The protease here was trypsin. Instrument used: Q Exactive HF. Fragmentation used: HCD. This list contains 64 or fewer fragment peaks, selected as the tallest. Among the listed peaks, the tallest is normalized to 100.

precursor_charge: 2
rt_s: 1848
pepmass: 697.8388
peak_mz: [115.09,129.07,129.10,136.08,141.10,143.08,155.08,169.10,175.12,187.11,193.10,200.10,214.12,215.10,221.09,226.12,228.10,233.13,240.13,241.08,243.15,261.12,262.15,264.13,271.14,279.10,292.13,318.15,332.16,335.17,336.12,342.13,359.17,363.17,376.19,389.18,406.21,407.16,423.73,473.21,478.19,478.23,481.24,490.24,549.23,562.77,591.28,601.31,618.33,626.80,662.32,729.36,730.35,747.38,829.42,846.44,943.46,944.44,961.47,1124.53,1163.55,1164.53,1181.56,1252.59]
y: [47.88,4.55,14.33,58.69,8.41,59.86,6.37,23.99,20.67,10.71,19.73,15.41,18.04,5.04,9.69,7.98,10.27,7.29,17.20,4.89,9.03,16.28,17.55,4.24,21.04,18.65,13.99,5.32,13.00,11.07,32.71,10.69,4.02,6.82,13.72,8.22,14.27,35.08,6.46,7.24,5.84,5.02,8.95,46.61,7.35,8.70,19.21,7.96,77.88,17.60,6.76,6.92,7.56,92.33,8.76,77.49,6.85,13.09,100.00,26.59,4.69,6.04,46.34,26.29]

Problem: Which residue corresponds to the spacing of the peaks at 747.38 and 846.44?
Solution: Here the gap is 99.06, a match for valine (V) with its residue mass of 99.07.

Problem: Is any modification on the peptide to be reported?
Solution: Negative.

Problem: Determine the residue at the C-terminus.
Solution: That is arginine (R).

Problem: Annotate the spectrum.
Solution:
- a2, 115.09
- internal-AG, 129.07
- imm(Y), 136.08
- b2, 143.08
- y1, 175.12
- internal-DV-28, 187.11
- internal-GY-28, 193.10
- internal-AAG, 200.10
- b3, 214.12
- internal-DV, 215.10
- internal-GY, 221.09
- a4, 243.15
- y2, 262.15
- b4, 271.14
- internal-YD, 279.10
- internal-AGY, 292.13
- internal-GYD, 336.12
- y3-17, 359.17
- internal-AAGY, 363.17
- y3, 376.19
- internal-AGYD, 407.16
- y7^2, 423.73
- y4-17, 473.21
- y8^2, 481.24
- y4, 490.24
- b6, 549.23
- y9^2, 562.77
- y10^2, 591.28
- y5-17, 601.31
- y5, 618.33
- y11^2, 626.80
- y12^2, 662.32
- y6-18, 729.36
- y6-17, 730.35
- y6, 747.38
- y7-17, 829.42
- y7, 846.44
- y8-18, 943.46
- y8-17, 944.44
- y8, 961.47
- y9, 1124.53
- y10-18, 1163.55
- y10-17, 1164.53
- y10, 1181.56
- y11, 1252.59

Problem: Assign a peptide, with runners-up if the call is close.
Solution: AAAGYDVEKNNSR
Conf.: 0.99
Competing matches: none in contention

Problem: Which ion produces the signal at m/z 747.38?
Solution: That peak, m/z 747.38, is y6: the last 6 residues (EKNNSR), charge 1+.

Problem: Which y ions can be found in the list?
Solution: y1, y2, y3, y4, y5, y6, y7, y8, y9, y10, y11 and y12.